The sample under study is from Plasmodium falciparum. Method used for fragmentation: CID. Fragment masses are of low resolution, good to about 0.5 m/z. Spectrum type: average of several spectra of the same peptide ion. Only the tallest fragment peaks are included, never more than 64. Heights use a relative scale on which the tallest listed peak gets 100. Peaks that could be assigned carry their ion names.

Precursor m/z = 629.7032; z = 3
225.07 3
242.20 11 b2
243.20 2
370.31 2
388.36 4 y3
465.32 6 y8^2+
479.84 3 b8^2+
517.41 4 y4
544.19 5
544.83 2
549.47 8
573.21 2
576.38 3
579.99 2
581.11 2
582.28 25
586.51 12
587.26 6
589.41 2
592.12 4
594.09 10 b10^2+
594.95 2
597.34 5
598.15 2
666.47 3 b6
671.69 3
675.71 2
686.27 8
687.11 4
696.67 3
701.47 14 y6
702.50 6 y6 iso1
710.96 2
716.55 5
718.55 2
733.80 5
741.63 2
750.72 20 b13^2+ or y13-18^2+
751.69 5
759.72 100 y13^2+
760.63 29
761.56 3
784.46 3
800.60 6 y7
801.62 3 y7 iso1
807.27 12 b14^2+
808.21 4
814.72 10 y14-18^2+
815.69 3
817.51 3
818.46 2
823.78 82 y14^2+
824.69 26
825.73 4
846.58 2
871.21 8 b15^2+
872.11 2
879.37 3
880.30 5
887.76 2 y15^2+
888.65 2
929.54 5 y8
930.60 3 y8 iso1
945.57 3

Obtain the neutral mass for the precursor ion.
Take the m/z, subtract 1.00728, multiply what remains by 3, and you get 1886.088 Da.

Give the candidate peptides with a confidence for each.
#1 LQKPAKYEEVALEIKK, 99%

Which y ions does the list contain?
y3, y4, y6, y7, y8, y13, y14 and y15.